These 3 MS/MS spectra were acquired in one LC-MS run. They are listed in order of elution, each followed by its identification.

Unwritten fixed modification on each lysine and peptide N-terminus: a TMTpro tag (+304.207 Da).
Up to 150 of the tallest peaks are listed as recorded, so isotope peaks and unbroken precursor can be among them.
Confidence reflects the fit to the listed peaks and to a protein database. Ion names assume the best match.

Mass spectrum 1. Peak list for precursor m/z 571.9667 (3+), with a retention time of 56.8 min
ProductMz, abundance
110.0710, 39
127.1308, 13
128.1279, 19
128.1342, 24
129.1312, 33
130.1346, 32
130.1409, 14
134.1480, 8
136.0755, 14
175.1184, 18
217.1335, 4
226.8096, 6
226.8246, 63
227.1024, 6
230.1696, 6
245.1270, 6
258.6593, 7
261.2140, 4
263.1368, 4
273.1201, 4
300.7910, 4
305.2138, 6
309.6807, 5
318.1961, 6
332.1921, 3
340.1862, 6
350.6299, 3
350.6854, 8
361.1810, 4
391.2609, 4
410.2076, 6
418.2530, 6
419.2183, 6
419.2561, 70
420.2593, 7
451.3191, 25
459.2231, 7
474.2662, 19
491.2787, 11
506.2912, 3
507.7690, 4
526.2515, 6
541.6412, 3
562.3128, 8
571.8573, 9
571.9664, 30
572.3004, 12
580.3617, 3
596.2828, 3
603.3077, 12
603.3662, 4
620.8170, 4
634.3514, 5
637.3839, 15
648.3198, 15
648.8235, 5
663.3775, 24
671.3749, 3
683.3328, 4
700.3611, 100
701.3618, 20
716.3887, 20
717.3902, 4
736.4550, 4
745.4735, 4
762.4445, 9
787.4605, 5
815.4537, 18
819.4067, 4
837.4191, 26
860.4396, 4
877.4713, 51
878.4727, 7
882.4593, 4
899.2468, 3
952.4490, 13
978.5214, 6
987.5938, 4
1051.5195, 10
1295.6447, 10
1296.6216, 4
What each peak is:
y(1) +R 175.1184
y(3) +AD 361.1810
y(4) +L 474.2662
y(5) +E 603.3077
y(6) +P 700.3611
y(6)++ 350.6854
y(7) +H 837.4191
y(7)++ 419.2183
y(8) +D 952.4490
y(9) +V 1051.5195
y(11) +PF 1295.6447
y(11)++ 648.3198
b(1) +N 419.2561
b(3) +PF 663.3775
b(4) +V 762.4445
b(5) +D 877.4713
b(6)++ +H 507.7690
b(8)++ +PE 620.8170
y(2)-NH3 273.1201
y(6)-NH3 683.3328
y(7)-H2O 819.4067
y(7)-H2O++ 410.2076
b(5)-NH3 860.4396
a(1) 391.2609
parent+++ 571.9664
int. PF-CO 217.1335
int. PE 227.1024
int. PF 245.1270
int. PEL 340.1862
int. PFVD 459.2231
int. PELAD 526.2515
int. PFVDH 596.2828
Imm-H 110.0710
cleaved tag 305.2138
reporter ion 127.1308
reporter ion 128.1279
reporter ion 128.1342
reporter ion 129.1312
reporter ion 130.1346
reporter ion 130.1409
reporter ion 134.1480
b(1) M+1 420.2593
parent+++ M+1 572.3004
y(11)++ M+1 648.8235
y(6) M+1 701.3618
b(5) M+1 878.4727
Call: NPFVDHPELADR
Match probability: 99%
Other candidates: none found
Probably co-isolated: ADAPGVYVGEK [z=3] - y(1) 451.3191, b(2) 491.2787, b(3) 562.3128, y(2) 580.3617, y(3) 637.3839, b(5) 716.3887, y(4) 736.4550, b(6) 815.4537, b(7) 978.5214

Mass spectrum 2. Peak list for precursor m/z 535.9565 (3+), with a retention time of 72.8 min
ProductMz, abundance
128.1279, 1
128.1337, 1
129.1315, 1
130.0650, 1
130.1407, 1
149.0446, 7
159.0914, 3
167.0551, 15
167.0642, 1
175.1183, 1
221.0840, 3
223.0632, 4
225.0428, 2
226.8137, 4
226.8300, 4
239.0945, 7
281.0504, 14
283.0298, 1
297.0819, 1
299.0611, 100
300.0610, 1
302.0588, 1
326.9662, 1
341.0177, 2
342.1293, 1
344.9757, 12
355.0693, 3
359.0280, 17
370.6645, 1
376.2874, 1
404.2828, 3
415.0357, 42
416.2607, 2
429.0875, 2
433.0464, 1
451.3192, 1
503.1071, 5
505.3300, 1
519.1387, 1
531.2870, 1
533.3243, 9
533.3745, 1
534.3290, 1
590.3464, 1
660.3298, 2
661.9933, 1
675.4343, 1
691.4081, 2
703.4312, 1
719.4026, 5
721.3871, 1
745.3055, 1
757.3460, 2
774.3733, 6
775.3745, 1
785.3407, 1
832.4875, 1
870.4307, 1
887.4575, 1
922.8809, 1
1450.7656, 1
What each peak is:
y(1) +R 175.1183
y(3) +QL 416.2607
y(4) +D 531.2870
y(5) +E 660.3298
y(6) +N 774.3733
y(7) +L 887.4575
b(1) +V 404.2828
b(2) +E 533.3243
b(3) +W 719.4026
b(4) +L 832.4875
y(6)-NH3 757.3460
y(7)-NH3 870.4307
a(1) 376.2874
a(2) 505.3300
a(3) 691.4081
Imm-W 159.0914
reporter ion 128.1279
reporter ion 128.1337
reporter ion 129.1315
reporter ion 130.1407
b(2) M+1 534.3290
y(6) M+1 775.3745
Call: VEWLNEDQLR
Match probability: 85%
Other candidates: none found

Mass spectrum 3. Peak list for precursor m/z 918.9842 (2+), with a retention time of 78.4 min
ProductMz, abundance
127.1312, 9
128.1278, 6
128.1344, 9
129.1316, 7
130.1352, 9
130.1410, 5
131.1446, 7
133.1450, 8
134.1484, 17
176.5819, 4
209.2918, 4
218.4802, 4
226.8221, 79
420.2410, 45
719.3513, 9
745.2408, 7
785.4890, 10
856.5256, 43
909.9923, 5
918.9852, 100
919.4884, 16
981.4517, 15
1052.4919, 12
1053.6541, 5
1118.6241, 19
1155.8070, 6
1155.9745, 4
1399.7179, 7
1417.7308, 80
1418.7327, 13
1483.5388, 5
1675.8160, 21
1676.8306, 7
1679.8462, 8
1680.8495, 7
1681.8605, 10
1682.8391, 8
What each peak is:
y(7) 785.4890
y(8) +A 856.5256
y(10) +FD 1118.6241
y(13) +PSD 1417.7308
b(1) +D 420.2410
b(4) +PSD 719.3513
b(6) +FD 981.4517
b(7) +A 1052.4919
y(13)-H2O 1399.7179
parent-H2O++ 909.9923
parent++ 918.9852
reporter ion 127.1312
reporter ion 128.1278
reporter ion 128.1344
reporter ion 129.1316
reporter ion 130.1352
reporter ion 130.1410
reporter ion 131.1446
reporter ion 133.1450
reporter ion 134.1484
parent++ M+1 919.4884
y(13) M+1 1418.7327
Call: DPSDFDAPITVLSR
Match probability: 90%
Other candidates: none found

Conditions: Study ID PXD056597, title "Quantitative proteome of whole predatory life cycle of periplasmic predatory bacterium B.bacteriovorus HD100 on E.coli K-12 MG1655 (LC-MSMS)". The sample analysed here came from Bdellovibrio bacteriovorus HD100. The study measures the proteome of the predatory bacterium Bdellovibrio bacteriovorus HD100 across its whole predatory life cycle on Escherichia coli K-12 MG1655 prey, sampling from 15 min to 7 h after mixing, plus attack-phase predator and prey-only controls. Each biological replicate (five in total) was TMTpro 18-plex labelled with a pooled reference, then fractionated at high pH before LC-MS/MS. Digest: trypsin. For these measurements the instrument was Orbitrap Fusion Lumos.